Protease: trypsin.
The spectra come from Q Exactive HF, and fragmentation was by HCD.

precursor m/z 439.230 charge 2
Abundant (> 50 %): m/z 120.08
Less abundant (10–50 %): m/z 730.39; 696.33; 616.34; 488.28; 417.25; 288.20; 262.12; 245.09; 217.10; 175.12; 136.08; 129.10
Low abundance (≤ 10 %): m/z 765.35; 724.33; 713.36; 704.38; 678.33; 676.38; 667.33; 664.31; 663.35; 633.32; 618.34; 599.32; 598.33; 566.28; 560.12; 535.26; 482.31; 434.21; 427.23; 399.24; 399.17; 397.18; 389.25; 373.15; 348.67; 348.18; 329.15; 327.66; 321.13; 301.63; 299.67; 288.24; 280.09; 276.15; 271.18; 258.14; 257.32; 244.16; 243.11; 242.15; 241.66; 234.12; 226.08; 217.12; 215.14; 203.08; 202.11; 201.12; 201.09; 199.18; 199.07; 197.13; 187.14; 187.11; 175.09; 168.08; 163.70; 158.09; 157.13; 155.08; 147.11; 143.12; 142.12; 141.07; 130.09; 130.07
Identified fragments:
- 175.12: y1 +R
- 288.20: y2 +L
- 417.25: y3 +E
- 488.28: y4 +A
- 616.34: y5 +Q
- 730.39: y6 +N
- 262.12: b2 +FN
- 158.09: y1-17
- 271.18: y2-17
- 399.24: y3-18
- 598.33: y5-18
- 599.32: y5-17
- 299.67: y5-18^2
- 713.36: y6-17
- 245.09: b2-17
- 373.15: b3-17
- 234.12: a2
- 201.09: int. AE
- 243.11: int. NQ
- 329.15: int. QAE
- 120.08: imm(F)
Assignment: FNQAELR
Chance of being right: 99%
Close rivals: n/a
Mods: none | Share of listed intensity explained: 60% | Bond coverage: 6 of 6 | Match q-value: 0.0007